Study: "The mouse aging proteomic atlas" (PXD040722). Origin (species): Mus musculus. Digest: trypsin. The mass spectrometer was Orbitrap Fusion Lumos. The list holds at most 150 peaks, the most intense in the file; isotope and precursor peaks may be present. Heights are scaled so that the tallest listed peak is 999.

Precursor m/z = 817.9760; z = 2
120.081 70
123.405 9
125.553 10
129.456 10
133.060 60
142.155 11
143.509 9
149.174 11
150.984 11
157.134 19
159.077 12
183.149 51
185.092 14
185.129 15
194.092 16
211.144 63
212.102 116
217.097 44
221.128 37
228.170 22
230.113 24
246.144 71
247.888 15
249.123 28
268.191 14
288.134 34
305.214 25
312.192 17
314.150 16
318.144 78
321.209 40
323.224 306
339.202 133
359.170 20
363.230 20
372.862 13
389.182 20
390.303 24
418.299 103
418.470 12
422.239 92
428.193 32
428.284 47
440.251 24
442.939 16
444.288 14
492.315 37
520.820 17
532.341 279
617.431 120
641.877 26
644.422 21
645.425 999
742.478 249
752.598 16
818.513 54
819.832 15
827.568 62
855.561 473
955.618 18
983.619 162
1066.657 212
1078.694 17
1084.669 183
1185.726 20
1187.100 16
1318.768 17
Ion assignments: 246.144 (y2), 418.299 (b1), 532.341 (b2), 645.425 (b3), 742.478 (b4), 855.561 (b5), 983.619 (b6), 1084.669 (b7), 1318.768 (b9), 1066.657 (b7-H2O), 390.303 (a1), 617.431 (a3), 827.568 (a5), 157.134 (internal AL-CO), 159.077 (internal SA), 183.149 (internal LP-CO), 185.129 (internal AL), 211.144 (internal LP), 212.102 (internal QT-H2O), 221.128 (internal TF-CO), 230.113 (internal QT), 249.123 (internal TF), 339.202 (internal PIQ), 440.251 (internal PIQT), 120.081 (imm F), 305.214 (intact tag)
Rank 1: [+304.2071]-INLPIQTFSALN (very high, 99%)
Chemical formula: C69[13C]7H124N16[15N]2O21
Precursor error: +0.6 ppm
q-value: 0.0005
Protein's organism: Mus musculus
Precursor neutral mass: 1633.937 Da
Cleavage: one end was not made by the enzyme
Residues whose order the peaks leave open: F8-S9, L11-N12